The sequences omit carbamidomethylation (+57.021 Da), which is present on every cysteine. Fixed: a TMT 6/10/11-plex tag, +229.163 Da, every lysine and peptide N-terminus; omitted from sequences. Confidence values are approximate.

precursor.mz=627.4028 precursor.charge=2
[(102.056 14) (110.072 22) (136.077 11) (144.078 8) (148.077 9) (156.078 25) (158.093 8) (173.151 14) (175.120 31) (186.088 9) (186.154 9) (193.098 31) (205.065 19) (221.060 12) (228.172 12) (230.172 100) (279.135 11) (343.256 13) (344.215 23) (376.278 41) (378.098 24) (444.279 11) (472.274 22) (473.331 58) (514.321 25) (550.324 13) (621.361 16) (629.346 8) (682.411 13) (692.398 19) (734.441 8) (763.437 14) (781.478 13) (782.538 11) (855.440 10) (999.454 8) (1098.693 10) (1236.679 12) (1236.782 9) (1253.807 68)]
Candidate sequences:
#1 NQPIVPK [very strong]
Modified residues: only the fixed ones | Elemental formula: C52[13C]8H102N12[15N]2O14 | Theoretical neutral mass: 1252.7909 Da | Share of listed intensity explained: 45% | Measured neutral mass: 1252.791 Da | Order taken from the database: P3-I4
Peaks accounted for: 376.28 = y1; 473.33 = y2; 782.54 = y5; 344.22 = b1; 472.27 = b2; 682.41 = b4; 781.48 = b5; 444.28 = a2; 1253.81 = prec; 230.17 = tag ion

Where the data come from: The sample material stems from Cupriavidus necator H16. Recorded for this sample: strain: H16; material: cells. The proteins underwent trypsin digestion. MS used: Q Exactive. Processing: isotope clusters collapsed and converted to charge 1; other peaks left as measured.